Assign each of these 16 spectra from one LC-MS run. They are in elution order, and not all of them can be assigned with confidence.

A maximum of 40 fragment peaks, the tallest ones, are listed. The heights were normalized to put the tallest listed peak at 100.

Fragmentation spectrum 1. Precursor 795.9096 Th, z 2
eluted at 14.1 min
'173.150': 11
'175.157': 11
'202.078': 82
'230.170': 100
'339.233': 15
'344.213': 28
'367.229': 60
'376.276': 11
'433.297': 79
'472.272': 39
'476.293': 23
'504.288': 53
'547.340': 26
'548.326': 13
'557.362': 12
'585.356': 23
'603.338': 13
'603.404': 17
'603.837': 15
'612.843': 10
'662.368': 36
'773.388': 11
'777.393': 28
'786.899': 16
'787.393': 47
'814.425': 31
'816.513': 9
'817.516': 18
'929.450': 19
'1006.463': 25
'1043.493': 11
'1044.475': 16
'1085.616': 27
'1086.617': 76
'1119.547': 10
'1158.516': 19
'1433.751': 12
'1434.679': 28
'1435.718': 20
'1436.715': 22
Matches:
1. (+229.16)-NQINDN(+0.98)DNGK(+229.16) (90%)
2. (+229.16)-NQINDNDN(+0.98)GK(+229.16) (5%)
Localization is not certain.
Fragment ions (best match):
'173.150': 11 [none]
'175.157': 11 [none]
'202.078': 82 [none]
'230.170': 100 [whole tag]
'339.233': 15 [none]
'344.213': 28 [b1]
'367.229': 60 [none]
'376.276': 11 [y1]
'433.297': 79 [y2]
'472.272': 39 [b2]
'476.293': 23 [none]
'504.288': 53 [none]
'547.340': 26 [y3]
'548.326': 13 [none]
'557.362': 12 [a3]
'585.356': 23 [b3]
'603.338': 13 [none]
'603.404': 17 [none]
'603.837': 15 [none]
'612.843': 10 [none]
'662.368': 36 [y4]
'773.388': 11 [none]
'777.393': 28 [y5]
'786.899': 16 [p-H2O²⁺]
'787.393': 47 [p-NH3²⁺]
'814.425': 31 [b5]
'816.513': 9 [none]
'817.516': 18 [none]
'929.450': 19 [b6]
'1006.463': 25 [y7]
'1043.493': 11 [none]
'1044.475': 16 [b7]
'1085.616': 27 [none]
'1086.617': 76 [none]
'1119.547': 10 [y8]
'1158.516': 19 [b8]
'1433.751': 12 [none]
'1434.679': 28 [none]
'1435.718': 20 [none]
'1436.715': 22 [none]

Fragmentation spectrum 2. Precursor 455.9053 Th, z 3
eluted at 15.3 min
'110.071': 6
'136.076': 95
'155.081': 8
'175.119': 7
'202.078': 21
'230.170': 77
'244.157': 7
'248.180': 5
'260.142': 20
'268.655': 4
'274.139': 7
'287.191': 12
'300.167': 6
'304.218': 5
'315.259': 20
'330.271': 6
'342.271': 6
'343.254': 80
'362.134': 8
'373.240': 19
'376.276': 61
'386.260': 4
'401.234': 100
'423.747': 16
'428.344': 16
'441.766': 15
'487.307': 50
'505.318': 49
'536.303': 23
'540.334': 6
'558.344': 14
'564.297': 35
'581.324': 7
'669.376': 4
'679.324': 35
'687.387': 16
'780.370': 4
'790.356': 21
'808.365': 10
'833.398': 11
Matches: no peptide assigned

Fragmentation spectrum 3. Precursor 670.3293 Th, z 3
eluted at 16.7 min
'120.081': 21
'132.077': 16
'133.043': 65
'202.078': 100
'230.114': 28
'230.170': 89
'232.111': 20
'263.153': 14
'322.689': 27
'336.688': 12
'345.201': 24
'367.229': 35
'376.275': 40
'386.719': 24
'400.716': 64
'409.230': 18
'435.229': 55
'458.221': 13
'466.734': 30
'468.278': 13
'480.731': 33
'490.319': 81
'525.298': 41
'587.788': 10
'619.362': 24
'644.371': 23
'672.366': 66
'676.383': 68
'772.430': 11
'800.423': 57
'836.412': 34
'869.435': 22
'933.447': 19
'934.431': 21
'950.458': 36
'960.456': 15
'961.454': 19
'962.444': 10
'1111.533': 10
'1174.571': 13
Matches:
1. (+229.16)-HTGFQC(+57.02)VNC(+57.02)GENK(+229.16) (99%)
Fragment ions:
'120.081': 21 [imm(F)]
'132.077': 16 [none]
'133.043': 65 [imm(C(cam))]
'202.078': 100 [none]
'230.114': 28 [none]
'230.170': 89 [whole tag]
'232.111': 20 [none]
'263.153': 14 [b3²⁺]
'322.689': 27 [none]
'336.688': 12 [b4²⁺]
'345.201': 24 [none]
'367.229': 35 [b1]
'376.275': 40 [y1]
'386.719': 24 [none]
'400.716': 64 [b5²⁺]
'409.230': 18 [none]
'435.229': 55 [none]
'458.221': 13 [none]
'466.734': 30 [none]
'468.278': 13 [b2]
'480.731': 33 [b6²⁺]
'490.319': 81 [y2]
'525.298': 41 [b3]
'587.788': 10 [none]
'619.362': 24 [y3]
'644.371': 23 [a4]
'672.366': 66 [b4]
'676.383': 68 [y4]
'772.430': 11 [a5]
'800.423': 57 [b5]
'836.412': 34 [y5]
'869.435': 22 [none]
'933.447': 19 [none]
'934.431': 21 [none]
'950.458': 36 [y6]
'960.456': 15 [b6]
'961.454': 19 [none]
'962.444': 10 [none]
'1111.533': 10 [none]
'1174.571': 13 [none]

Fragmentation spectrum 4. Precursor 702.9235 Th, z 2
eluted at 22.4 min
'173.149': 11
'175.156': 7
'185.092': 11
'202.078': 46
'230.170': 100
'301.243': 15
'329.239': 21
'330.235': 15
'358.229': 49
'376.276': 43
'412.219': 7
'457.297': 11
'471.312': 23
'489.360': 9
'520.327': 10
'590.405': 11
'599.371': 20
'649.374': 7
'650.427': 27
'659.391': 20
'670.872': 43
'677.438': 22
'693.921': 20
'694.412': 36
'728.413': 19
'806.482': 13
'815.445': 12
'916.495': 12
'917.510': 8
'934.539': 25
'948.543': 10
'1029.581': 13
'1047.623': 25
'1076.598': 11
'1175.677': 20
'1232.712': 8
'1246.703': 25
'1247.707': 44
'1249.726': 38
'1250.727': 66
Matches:
1. (+229.16)-QIQESTLK(+229.16) (99%)
Fragment ions:
'173.149': 11 [none]
'175.156': 7 [none]
'185.092': 11 [none]
'202.078': 46 [none]
'230.170': 100 [whole tag]
'301.243': 15 [none]
'329.239': 21 [none]
'330.235': 15 [a1]
'358.229': 49 [b1]
'376.276': 43 [y1]
'412.219': 7 [none]
'457.297': 11 [none]
'471.312': 23 [b2]
'489.360': 9 [y2]
'520.327': 10 [none]
'590.405': 11 [y3]
'599.371': 20 [b3]
'649.374': 7 [none]
'650.427': 27 [none]
'659.391': 20 [none]
'670.872': 43 [none]
'677.438': 22 [y4]
'693.921': 20 [p-H2O²⁺]
'694.412': 36 [p-NH3²⁺]
'728.413': 19 [b4]
'806.482': 13 [y5]
'815.445': 12 [b5]
'916.495': 12 [b6]
'917.510': 8 [y6-NH3]
'934.539': 25 [y6]
'948.543': 10 [none]
'1029.581': 13 [b7]
'1047.623': 25 [y7]
'1076.598': 11 [none]
'1175.677': 20 [none]
'1232.712': 8 [none]
'1246.703': 25 [none]
'1247.707': 44 [none]
'1249.726': 38 [none]
'1250.727': 66 [none]

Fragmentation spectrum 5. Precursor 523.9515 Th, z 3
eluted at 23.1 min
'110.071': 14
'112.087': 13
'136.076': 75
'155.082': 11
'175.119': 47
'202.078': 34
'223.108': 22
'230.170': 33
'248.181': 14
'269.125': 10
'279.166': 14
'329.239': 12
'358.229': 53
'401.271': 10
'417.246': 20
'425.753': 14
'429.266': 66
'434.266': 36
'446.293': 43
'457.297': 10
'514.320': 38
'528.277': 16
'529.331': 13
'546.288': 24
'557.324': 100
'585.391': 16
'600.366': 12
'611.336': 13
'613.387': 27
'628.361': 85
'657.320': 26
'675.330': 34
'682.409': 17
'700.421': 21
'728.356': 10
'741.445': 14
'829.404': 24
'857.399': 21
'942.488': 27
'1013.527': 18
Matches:
1. (+229.16)-QAQALT(-18.01)AEEIER (60%)
2. (+229.16)-QAQALTAE(-18.01)EIER (15%)
Localization is not certain.
Fragment ions (best match):
'110.071': 14 [none]
'112.087': 13 [imm(R-NH3)]
'136.076': 75 [none]
'155.082': 11 [int T(-18.01)A]
'175.119': 47 [y1]
'202.078': 34 [none]
'223.108': 22 [none]
'230.170': 33 [whole tag]
'248.181': 14 [none]
'269.125': 10 [none]
'279.166': 14 [none]
'329.239': 12 [none]
'358.229': 53 [b1]
'401.271': 10 [a2]
'417.246': 20 [y3]
'425.753': 14 [none]
'429.266': 66 [b2]
'434.266': 36 [none]
'446.293': 43 [none]
'457.297': 10 [none]
'514.320': 38 [none]
'528.277': 16 [y4-H2O]
'529.331': 13 [a3]
'546.288': 24 [y4]
'557.324': 100 [b3]
'585.391': 16 [none]
'600.366': 12 [a4]
'611.336': 13 [b4-NH3]
'613.387': 27 [none]
'628.361': 85 [b4]
'657.320': 26 [y5-H2O]
'675.330': 34 [y5]
'682.409': 17 [none]
'700.421': 21 [none]
'728.356': 10 [y6-H2O]
'741.445': 14 [b5]
'829.404': 24 [y7]
'857.399': 21 [none]
'942.488': 27 [y8]
'1013.527': 18 [y9]

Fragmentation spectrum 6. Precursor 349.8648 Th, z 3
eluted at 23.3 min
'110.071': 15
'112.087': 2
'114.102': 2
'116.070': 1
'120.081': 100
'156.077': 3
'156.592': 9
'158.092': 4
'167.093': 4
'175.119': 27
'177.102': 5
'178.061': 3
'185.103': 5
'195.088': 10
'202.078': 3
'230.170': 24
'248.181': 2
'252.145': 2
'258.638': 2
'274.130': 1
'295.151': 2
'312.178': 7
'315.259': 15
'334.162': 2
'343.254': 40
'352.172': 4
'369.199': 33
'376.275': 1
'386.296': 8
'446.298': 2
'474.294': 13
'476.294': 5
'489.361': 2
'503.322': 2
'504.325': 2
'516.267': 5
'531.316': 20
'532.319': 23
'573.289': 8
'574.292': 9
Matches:
1. (+229.16)-LMGFGHR selected as M+1 (99%)
Fragment ions:
'110.071': 15 [imm(H)]
'112.087': 2 [imm(R-NH3)]
'114.102': 2 [none]
'116.070': 1 [none]
'120.081': 100 [imm(F)]
'156.077': 3 [none]
'156.592': 9 [y2²⁺]
'158.092': 4 [y1-NH3]
'167.093': 4 [int GH-CO]
'175.119': 27 [y1]
'177.102': 5 [none]
'178.061': 3 [none]
'185.103': 5 [y3²⁺]
'195.088': 10 [int GH]
'202.078': 3 [none]
'230.170': 24 [whole tag]
'248.181': 2 [none]
'252.145': 2 [none]
'258.638': 2 [y4²⁺]
'274.130': 1 [none]
'295.151': 2 [y2-NH3]
'312.178': 7 [y2]
'315.259': 15 [a1]
'334.162': 2 [none]
'343.254': 40 [b1]
'352.172': 4 [y3-NH3]
'369.199': 33 [y3]
'376.275': 1 [none]
'386.296': 8 [none]
'446.298': 2 [a2]
'474.294': 13 [b2]
'476.294': 5 [none]
'489.361': 2 [none]
'503.322': 2 [a3]
'504.325': 2 [a3 13C]
'516.267': 5 [y4]
'531.316': 20 [b3]
'532.319': 23 [b3 13C]
'573.289': 8 [y5]
'574.292': 9 [y5 13C]

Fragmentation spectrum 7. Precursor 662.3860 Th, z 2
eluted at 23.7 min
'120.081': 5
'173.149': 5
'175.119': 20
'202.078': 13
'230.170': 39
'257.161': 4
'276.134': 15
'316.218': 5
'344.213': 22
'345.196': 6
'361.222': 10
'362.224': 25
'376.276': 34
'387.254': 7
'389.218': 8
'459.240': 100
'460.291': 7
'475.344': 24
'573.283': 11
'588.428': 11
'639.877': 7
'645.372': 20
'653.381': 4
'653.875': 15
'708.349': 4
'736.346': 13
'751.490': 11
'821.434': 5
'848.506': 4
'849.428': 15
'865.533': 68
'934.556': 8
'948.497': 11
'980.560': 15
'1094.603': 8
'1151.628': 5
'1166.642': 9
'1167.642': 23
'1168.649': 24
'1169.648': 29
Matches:
1. (+229.16)-NN(+0.98)NYIVK(+229.16) (99%)
Fragment ions:
'120.081': 5 [none]
'173.149': 5 [none]
'175.119': 20 [none]
'202.078': 13 [none]
'230.170': 39 [whole tag]
'257.161': 4 [none]
'276.134': 15 [none]
'316.218': 5 [a1]
'344.213': 22 [b1]
'345.196': 6 [none]
'361.222': 10 [none]
'362.224': 25 [none]
'376.276': 34 [y1]
'387.254': 7 [none]
'389.218': 8 [none]
'459.240': 100 [b2]
'460.291': 7 [none]
'475.344': 24 [y2]
'573.283': 11 [b3]
'588.428': 11 [y3]
'639.877': 7 [none]
'645.372': 20 [none]
'653.381': 4 [p-H2O²⁺]
'653.875': 15 [p-NH3²⁺]
'708.349': 4 [a4]
'736.346': 13 [b4]
'751.490': 11 [y4]
'821.434': 5 [a5]
'848.506': 4 [y5-NH3]
'849.428': 15 [b5]
'865.533': 68 [y5]
'934.556': 8 [none]
'948.497': 11 [b6]
'980.560': 15 [y6]
'1094.603': 8 [none]
'1151.628': 5 [none]
'1166.642': 9 [none]
'1167.642': 23 [none]
'1168.649': 24 [none]
'1169.648': 29 [none]

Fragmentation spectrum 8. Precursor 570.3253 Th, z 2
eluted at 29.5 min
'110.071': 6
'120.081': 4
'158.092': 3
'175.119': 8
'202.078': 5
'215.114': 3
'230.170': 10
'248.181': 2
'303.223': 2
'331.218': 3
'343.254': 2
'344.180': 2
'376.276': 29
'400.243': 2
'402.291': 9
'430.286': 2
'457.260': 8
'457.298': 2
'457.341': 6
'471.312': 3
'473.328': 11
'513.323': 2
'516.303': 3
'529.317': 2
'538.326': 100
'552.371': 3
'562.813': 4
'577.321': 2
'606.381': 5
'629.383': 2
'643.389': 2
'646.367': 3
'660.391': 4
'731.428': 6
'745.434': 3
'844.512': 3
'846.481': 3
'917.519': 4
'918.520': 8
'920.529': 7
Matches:
1. (+229.16)-TVM(+15.99)FALGR (55%)
Fragment ions:
'110.071': 6 [none]
'120.081': 4 [imm(F)]
'158.092': 3 [y1-NH3]
'175.119': 8 [y1]
'202.078': 5 [none]
'215.114': 3 [y2-NH3]
'230.170': 10 [whole tag]
'248.181': 2 [none]
'303.223': 2 [a1]
'331.218': 3 [b1]
'343.254': 2 [none]
'344.180': 2 [none]
'376.276': 29 [none]
'400.243': 2 [none]
'402.291': 9 [a2]
'430.286': 2 [b2]
'457.260': 8 [none]
'457.298': 2 [none]
'457.341': 6 [none]
'471.312': 3 [none]
'473.328': 11 [none]
'513.323': 2 [b3-CH4SO]
'516.303': 3 [none]
'529.317': 2 [none]
'538.326': 100 [p-CH4SO²⁺]
'552.371': 3 [none]
'562.813': 4 [none]
'577.321': 2 [b3]
'606.381': 5 [none]
'629.383': 2 [none]
'643.389': 2 [none]
'646.367': 3 [y6-CH4SO]
'660.391': 4 [b4-CH4SO]
'731.428': 6 [b5-CH4SO]
'745.434': 3 [y7-CH4SO]
'844.512': 3 [b6-CH4SO]
'846.481': 3 [none]
'917.519': 4 [none]
'918.520': 8 [none]
'920.529': 7 [none]

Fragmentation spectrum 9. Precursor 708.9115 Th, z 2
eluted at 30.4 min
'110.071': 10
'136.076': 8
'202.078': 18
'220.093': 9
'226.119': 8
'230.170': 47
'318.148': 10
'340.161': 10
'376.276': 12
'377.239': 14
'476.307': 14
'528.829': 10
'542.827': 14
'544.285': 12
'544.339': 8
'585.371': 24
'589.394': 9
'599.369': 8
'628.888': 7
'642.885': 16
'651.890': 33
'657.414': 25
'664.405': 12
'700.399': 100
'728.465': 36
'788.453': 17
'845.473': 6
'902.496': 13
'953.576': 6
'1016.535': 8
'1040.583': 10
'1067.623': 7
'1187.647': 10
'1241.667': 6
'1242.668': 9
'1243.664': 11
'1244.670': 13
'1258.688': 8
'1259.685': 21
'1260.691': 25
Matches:
1. (+229.16)-FVLRPQNISN (99%)
Fragment ions:
'110.071': 10 [none]
'136.076': 8 [none]
'202.078': 18 [none]
'220.093': 9 [y2]
'226.119': 8 [none]
'230.170': 47 [whole tag]
'318.148': 10 [none]
'340.161': 10 [int PQN]
'376.276': 12 [none]
'377.239': 14 [b1]
'476.307': 14 [b2]
'528.829': 10 [none]
'542.827': 14 [b7²⁺]
'544.285': 12 [none]
'544.339': 8 [none]
'585.371': 24 [none]
'589.394': 9 [b3]
'599.369': 8 [b8²⁺]
'628.888': 7 [none]
'642.885': 16 [b9²⁺]
'651.890': 33 [none]
'657.414': 25 [none]
'664.405': 12 [none]
'700.399': 100 [p-NH3²⁺]
'728.465': 36 [b4-NH3]
'788.453': 17 [none]
'845.473': 6 [none]
'902.496': 13 [none]
'953.576': 6 [b6-NH3]
'1016.535': 8 [none]
'1040.583': 10 [y9]
'1067.623': 7 [b7-NH3]
'1187.647': 10 [none]
'1241.667': 6 [none]
'1242.668': 9 [none]
'1243.664': 11 [none]
'1244.670': 13 [none]
'1258.688': 8 [none]
'1259.685': 21 [none]
'1260.691': 25 [none]

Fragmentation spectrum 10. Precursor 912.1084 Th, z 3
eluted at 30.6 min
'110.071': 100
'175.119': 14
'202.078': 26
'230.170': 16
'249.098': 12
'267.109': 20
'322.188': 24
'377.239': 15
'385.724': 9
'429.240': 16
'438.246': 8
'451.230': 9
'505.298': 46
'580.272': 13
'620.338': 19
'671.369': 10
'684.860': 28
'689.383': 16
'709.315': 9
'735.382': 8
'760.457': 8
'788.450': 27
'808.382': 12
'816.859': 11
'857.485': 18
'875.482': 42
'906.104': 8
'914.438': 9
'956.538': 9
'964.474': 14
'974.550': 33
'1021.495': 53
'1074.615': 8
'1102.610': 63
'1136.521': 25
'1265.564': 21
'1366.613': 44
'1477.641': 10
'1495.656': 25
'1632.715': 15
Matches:
1. (+229.16)-FQPSVSVQHETEDGGVVEEEFR (99%)
Fragment ions:
'110.071': 100 [imm(H)]
'175.119': 14 [y1]
'202.078': 26 [none]
'230.170': 16 [whole tag]
'249.098': 12 [int HE-H2O]
'267.109': 20 [int HE]
'322.188': 24 [y2]
'377.239': 15 [b1]
'385.724': 9 [none]
'429.240': 16 [none]
'438.246': 8 [none]
'451.230': 9 [y3]
'505.298': 46 [b2]
'580.272': 13 [y4]
'620.338': 19 [b9²⁺]
'671.369': 10 [b4-H2O]
'684.860': 28 [b10²⁺]
'689.383': 16 [b4]
'709.315': 9 [y5]
'735.382': 8 [b11²⁺]
'760.457': 8 [a5]
'788.450': 27 [b5]
'808.382': 12 [y6]
'816.859': 11 [y14²⁺]
'857.485': 18 [none]
'875.482': 42 [b6]
'906.104': 8 [p-H2O³⁺]
'914.438': 9 [b15²⁺]
'956.538': 9 [b7-H2O]
'964.474': 14 [y8]
'974.550': 33 [b7]
'1021.495': 53 [y9]
'1074.615': 8 [a8]
'1102.610': 63 [b8]
'1136.521': 25 [y10]
'1265.564': 21 [y11]
'1366.613': 44 [y12]
'1477.641': 10 [y13-H2O]
'1495.656': 25 [y13]
'1632.715': 15 [y14]

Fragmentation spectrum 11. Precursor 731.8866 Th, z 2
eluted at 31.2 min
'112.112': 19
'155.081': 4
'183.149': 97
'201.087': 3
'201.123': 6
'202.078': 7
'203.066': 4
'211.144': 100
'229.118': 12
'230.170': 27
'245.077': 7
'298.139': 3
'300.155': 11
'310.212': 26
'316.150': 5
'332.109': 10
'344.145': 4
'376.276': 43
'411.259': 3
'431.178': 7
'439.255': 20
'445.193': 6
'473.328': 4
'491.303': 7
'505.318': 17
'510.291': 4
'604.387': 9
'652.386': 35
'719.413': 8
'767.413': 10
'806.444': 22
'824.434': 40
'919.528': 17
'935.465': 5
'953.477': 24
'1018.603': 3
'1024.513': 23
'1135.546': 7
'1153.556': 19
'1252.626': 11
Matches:
1. ISDEVLSDLDK(+229.16) (90%)
Fragment ions:
'112.112': 19 [none]
'155.081': 4 [none]
'183.149': 97 [none]
'201.087': 3 [none]
'201.123': 6 [b2]
'202.078': 7 [none]
'203.066': 4 [none]
'211.144': 100 [none]
'229.118': 12 [none]
'230.170': 27 [whole tag]
'245.077': 7 [none]
'298.139': 3 [b3-H2O]
'300.155': 11 [none]
'310.212': 26 [none]
'316.150': 5 [b3]
'332.109': 10 [none]
'344.145': 4 [none]
'376.276': 43 [y1]
'411.259': 3 [none]
'431.178': 7 [none]
'439.255': 20 [none]
'445.193': 6 [b4]
'473.328': 4 [none]
'491.303': 7 [y2]
'505.318': 17 [none]
'510.291': 4 [none]
'604.387': 9 [y3]
'652.386': 35 [none]
'719.413': 8 [y4]
'767.413': 10 [none]
'806.444': 22 [y5]
'824.434': 40 [none]
'919.528': 17 [y6]
'935.465': 5 [none]
'953.477': 24 [none]
'1018.603': 3 [y7]
'1024.513': 23 [none]
'1135.546': 7 [none]
'1153.556': 19 [none]
'1252.626': 11 [none]

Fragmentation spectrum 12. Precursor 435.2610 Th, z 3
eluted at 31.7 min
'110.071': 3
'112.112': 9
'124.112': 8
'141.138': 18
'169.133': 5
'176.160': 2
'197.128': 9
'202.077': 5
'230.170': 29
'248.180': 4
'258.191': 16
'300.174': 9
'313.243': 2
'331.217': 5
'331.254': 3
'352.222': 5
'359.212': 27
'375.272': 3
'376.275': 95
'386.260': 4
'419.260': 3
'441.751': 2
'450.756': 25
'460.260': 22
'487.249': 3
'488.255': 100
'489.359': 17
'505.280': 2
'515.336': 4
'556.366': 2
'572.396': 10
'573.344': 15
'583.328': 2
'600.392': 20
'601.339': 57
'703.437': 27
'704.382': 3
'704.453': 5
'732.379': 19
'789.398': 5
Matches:
1. (+229.16)-EELMT(-18.01)LK(+229.16) (90%)
Fragment ions:
'110.071': 3 [none]
'112.112': 9 [none]
'124.112': 8 [none]
'141.138': 18 [none]
'169.133': 5 [int T(-18.01)L-CO]
'176.160': 2 [none]
'197.128': 9 [int T(-18.01)L]
'202.077': 5 [none]
'230.170': 29 [whole tag]
'248.180': 4 [none]
'258.191': 16 [none]
'300.174': 9 [none]
'313.243': 2 [none]
'331.217': 5 [a1]
'331.254': 3 [none]
'352.222': 5 [y4²⁺]
'359.212': 27 [b1]
'375.272': 3 [none]
'376.275': 95 [y1]
'386.260': 4 [none]
'419.260': 3 [none]
'441.751': 2 [none]
'450.756': 25 [none]
'460.260': 22 [a2]
'487.249': 3 [none]
'488.255': 100 [b2]
'489.359': 17 [y2]
'505.280': 2 [none]
'515.336': 4 [none]
'556.366': 2 [none]
'572.396': 10 [y3]
'573.344': 15 [a3]
'583.328': 2 [b3-H2O]
'600.392': 20 [none]
'601.339': 57 [b3]
'703.437': 27 [y4]
'704.382': 3 [a4]
'704.453': 5 [none]
'732.379': 19 [b4]
'789.398': 5 [none]

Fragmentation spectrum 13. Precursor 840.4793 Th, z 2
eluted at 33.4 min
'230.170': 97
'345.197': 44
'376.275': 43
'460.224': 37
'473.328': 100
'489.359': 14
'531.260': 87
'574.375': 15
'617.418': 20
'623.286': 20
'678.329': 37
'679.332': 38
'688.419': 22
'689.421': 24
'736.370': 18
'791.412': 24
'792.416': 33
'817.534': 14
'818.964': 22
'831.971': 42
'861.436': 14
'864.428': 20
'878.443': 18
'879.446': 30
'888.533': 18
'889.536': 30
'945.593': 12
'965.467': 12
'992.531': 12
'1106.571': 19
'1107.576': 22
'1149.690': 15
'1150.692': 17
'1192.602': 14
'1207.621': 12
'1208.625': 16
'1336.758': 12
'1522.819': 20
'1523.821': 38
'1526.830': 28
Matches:
1. (+229.16)-DADFISINTPK(+229.16) selected as M+1 (98%)
Fragment ions:
'230.170': 97 [whole tag]
'345.197': 44 [b1]
'376.275': 43 [y1]
'460.224': 37 [none]
'473.328': 100 [y2]
'489.359': 14 [none]
'531.260': 87 [b3]
'574.375': 15 [y3]
'617.418': 20 [none]
'623.286': 20 [none]
'678.329': 37 [b4]
'679.332': 38 [b4 13C]
'688.419': 22 [y4]
'689.421': 24 [y4 13C]
'736.370': 18 [none]
'791.412': 24 [b5]
'792.416': 33 [b5 13C]
'817.534': 14 [none]
'818.964': 22 [none]
'831.971': 42 [none]
'861.436': 14 [none]
'864.428': 20 [none]
'878.443': 18 [b6]
'879.446': 30 [b6 13C]
'888.533': 18 [y6]
'889.536': 30 [y6 13C]
'945.593': 12 [none]
'965.467': 12 [none]
'992.531': 12 [none]
'1106.571': 19 [none]
'1107.576': 22 [none]
'1149.690': 15 [none]
'1150.692': 17 [none]
'1192.602': 14 [none]
'1207.621': 12 [none]
'1208.625': 16 [none]
'1336.758': 12 [none]
'1522.819': 20 [none]
'1523.821': 38 [none]
'1526.830': 28 [none]

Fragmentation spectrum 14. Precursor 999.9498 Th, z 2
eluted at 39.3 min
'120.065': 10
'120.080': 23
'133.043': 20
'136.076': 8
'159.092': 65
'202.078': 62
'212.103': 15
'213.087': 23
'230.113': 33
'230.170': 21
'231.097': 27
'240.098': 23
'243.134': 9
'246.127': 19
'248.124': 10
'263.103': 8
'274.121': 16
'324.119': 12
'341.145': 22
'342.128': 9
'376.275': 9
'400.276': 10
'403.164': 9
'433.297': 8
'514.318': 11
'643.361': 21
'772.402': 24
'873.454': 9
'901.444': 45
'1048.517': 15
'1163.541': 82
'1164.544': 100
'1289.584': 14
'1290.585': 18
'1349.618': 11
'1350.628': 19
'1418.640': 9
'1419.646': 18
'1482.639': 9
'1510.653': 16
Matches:
1. (+229.16)-GLNEEEFDWC(+57.02)IEQT (99%)
Fragment ions:
'120.065': 10 [y1]
'120.080': 23 [imm(F)]
'133.043': 20 [imm(C(cam))]
'136.076': 8 [none]
'159.092': 65 [imm(W)]
'202.078': 62 [none]
'212.103': 15 [none]
'213.087': 23 [none]
'230.113': 33 [y2-H2O]
'230.170': 21 [whole tag]
'231.097': 27 [y2-NH3]
'240.098': 23 [none]
'243.134': 9 [int IE]
'246.127': 19 [int C(+57.02)I-CO]
'248.124': 10 [y2]
'263.103': 8 [int FD]
'274.121': 16 [int C(+57.02)I]
'324.119': 12 [none]
'341.145': 22 [none]
'342.128': 9 [none]
'376.275': 9 [none]
'400.276': 10 [b2]
'403.164': 9 [int C(+57.02)IE]
'433.297': 8 [none]
'514.318': 11 [b3]
'643.361': 21 [b4]
'772.402': 24 [b5]
'873.454': 9 [a6]
'901.444': 45 [b6]
'1048.517': 15 [b7]
'1163.541': 82 [b8]
'1164.544': 100 [b8 13C]
'1289.584': 14 [none]
'1290.585': 18 [none]
'1349.618': 11 [b9]
'1350.628': 19 [none]
'1418.640': 9 [none]
'1419.646': 18 [none]
'1482.639': 9 [none]
'1510.653': 16 [none]

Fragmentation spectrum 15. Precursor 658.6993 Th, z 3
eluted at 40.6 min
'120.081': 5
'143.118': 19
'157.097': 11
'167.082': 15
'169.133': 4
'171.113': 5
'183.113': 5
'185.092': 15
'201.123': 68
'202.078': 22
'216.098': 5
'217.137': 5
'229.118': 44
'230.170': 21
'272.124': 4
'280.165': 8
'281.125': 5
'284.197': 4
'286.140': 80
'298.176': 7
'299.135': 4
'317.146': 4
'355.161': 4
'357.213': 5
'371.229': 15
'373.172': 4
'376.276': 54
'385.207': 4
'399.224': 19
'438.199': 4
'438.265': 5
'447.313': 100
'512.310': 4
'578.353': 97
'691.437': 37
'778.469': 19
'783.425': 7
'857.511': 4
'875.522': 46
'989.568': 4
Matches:
1. DLGILDGVTTNPSLMAK(+229.16) (99%)
Fragment ions:
'120.081': 5 [none]
'143.118': 19 [int LG-CO]
'157.097': 11 [int GV]
'167.082': 15 [int PS-H2O]
'169.133': 4 [none]
'171.113': 5 [int LG]
'183.113': 5 [none]
'185.092': 15 [int PS]
'201.123': 68 [a2]
'202.078': 22 [none]
'216.098': 5 [int TN]
'217.137': 5 [none]
'229.118': 44 [b2]
'230.170': 21 [whole tag]
'272.124': 4 [int DGV]
'280.165': 8 [int PSL-H2O]
'281.125': 5 [int NPS-H2O]
'284.197': 4 [int LGI]
'286.140': 80 [b3]
'298.176': 7 [int PSL]
'299.135': 4 [int NPS]
'317.146': 4 [int TTN]
'355.161': 4 [none]
'357.213': 5 [none]
'371.229': 15 [a4]
'373.172': 4 [int DGVT]
'376.276': 54 [y1]
'385.207': 4 [int LDGV]
'399.224': 19 [b4]
'438.199': 4 [none]
'438.265': 5 [y6²⁺]
'447.313': 100 [y2]
'512.310': 4 [b5]
'578.353': 97 [y3]
'691.437': 37 [y4]
'778.469': 19 [y5]
'783.425': 7 [b8]
'857.511': 4 [y6-H2O]
'875.522': 46 [y6]
'989.568': 4 [y7]

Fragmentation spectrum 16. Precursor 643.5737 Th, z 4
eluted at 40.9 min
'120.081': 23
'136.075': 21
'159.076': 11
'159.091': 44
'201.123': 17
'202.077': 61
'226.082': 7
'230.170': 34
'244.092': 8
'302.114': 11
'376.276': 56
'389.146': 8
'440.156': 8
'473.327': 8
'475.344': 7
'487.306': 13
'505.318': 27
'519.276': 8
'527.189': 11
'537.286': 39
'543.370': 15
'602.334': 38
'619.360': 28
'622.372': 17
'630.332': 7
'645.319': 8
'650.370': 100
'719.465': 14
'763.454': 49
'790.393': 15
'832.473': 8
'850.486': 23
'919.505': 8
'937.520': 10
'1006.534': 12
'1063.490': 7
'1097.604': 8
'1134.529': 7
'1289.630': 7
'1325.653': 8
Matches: none found

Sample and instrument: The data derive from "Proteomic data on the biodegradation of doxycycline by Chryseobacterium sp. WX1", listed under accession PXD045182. Sampled organism(s): Chryseobacterium sp. P567. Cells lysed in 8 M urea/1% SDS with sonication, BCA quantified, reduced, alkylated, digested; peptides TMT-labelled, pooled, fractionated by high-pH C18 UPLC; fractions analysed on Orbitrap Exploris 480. Sample details: strain: WX1; material: cells; time: 24 h; medium: doxycycline degradation medium. The proteins underwent trypsin digestion. Precursors were fragmented using HCD; instrument: Orbitrap Exploris 480.